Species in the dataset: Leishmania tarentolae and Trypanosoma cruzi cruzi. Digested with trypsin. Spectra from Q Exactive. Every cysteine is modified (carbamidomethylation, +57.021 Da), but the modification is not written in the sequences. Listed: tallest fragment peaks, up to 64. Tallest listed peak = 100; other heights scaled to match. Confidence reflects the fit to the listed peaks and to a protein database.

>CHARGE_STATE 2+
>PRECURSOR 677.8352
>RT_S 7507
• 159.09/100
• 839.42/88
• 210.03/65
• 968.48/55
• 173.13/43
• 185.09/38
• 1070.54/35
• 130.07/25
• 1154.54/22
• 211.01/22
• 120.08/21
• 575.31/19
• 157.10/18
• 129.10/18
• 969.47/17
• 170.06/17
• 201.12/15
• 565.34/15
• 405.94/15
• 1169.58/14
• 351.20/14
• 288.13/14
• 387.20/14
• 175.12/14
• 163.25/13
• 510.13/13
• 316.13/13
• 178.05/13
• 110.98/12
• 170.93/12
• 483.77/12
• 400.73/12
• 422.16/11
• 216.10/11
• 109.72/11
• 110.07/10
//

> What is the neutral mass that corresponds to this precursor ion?
Computed: 1353.656 Da. Method: (m/z − 1.00728) × 2.

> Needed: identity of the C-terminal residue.
R, that is, arginine.

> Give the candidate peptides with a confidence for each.
SLWEYTSELAR
Probability correct: 99%

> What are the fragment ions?
imm(W)	159.09
a2	173.13
y1	175.12
b2	201.12
int(WE-CO)	288.13
int(WE)	316.13
b3	387.20
y5	575.31
y7	839.42
y8	968.48
y9	1154.54

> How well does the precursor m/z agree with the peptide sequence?
The calculated value is m/z 677.8355, and the resulting error is -0.5 ppm.